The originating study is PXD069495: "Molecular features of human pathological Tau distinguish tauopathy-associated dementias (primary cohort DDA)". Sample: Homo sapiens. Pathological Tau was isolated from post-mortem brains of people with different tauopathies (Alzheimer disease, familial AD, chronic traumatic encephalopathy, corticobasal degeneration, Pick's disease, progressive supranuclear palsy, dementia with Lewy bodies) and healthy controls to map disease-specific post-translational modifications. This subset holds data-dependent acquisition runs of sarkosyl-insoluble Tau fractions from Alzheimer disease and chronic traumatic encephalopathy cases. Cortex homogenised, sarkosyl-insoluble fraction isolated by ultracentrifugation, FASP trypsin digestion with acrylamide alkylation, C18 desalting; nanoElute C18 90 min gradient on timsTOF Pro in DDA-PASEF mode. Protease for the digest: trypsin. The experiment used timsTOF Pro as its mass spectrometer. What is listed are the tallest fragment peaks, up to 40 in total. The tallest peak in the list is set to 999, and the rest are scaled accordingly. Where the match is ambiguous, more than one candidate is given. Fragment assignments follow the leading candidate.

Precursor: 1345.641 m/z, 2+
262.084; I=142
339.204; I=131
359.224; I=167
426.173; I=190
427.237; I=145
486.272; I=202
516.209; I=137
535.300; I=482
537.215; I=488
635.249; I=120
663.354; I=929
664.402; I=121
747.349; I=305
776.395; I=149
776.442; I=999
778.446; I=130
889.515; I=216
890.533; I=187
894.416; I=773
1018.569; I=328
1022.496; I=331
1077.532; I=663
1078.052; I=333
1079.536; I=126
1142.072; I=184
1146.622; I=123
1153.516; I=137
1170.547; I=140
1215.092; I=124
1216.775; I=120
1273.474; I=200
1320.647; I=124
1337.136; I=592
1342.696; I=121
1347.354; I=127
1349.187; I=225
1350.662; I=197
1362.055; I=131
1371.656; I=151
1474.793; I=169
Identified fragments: 535.300 y4, 663.354 y5, 776.442 y6, 889.515 y7, 1018.569 y8, 1146.622 y9, 1077.532 y17(2+), 1215.092 y19(2+), 262.084 b2, 537.215 b4, 747.349 b6, 894.416 b7, 1022.496 b8, 1337.136 parent-NH3(2+), 339.204 internal QPL, 486.272 internal FQPL
Candidate peptides:
1. SC(pam)FQPLFQFEDMQEIIQNFVR (confidence 0.99)
Modified residues: propionamide on C2; Bonds covered: 11 of 20; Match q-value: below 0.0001; Precursor neutral mass: 2689.267 Da; Order taken from the database: S1-C2, F3-Q4, P5-L6, F9-M12, N18-R21